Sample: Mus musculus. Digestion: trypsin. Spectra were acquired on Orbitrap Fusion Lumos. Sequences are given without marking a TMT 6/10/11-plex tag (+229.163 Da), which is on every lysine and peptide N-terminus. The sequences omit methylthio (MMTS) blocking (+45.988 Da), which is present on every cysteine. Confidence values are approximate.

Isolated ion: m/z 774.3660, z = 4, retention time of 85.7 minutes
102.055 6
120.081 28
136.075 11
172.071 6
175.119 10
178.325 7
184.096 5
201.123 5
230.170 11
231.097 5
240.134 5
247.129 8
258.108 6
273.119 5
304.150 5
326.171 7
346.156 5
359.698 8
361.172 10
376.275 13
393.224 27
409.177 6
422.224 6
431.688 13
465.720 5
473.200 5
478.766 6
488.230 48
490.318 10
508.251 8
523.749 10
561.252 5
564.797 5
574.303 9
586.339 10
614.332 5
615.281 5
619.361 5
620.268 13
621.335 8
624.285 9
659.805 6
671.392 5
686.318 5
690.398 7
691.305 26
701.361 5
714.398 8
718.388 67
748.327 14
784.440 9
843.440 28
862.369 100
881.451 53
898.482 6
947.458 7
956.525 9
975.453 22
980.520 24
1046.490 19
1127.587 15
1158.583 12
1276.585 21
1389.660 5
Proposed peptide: Y[Phospho]FAGNLASGGAAGATSLCFVYPLDFAR [very strong]
PTMs: phosphorylation on Y1
Precursor mass error: +0.5 ppm
Share of listed intensity explained: 61%
Bonds covered: 16 of 26
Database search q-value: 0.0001
Order not shown by the fragments: S8-L17, F25-A26
Marked peaks:
* 120.081 = imm(F)
* 136.075 = imm(Y)
* 172.071 = GN internal
* 175.119 = y1
* 201.123 = SL internal
* 230.170 = cleaved tag
* 273.119 = ASGG internal
* 326.171 = PLD internal
* 359.698 = y6(2+)
* 393.224 = y3
* 473.200 = b1
* 508.251 = y4
* 620.268 = b2
* 621.335 = y5
* 691.305 = b3
* 701.361 = y6-NH3
* 718.388 = y6
* 748.327 = b4
* 862.369 = b5
* 881.451 = y7
* 947.458 = a6
* 975.453 = b6
* 980.520 = y8
* 1046.490 = b7
* 1127.587 = y9
* 1276.585 = y10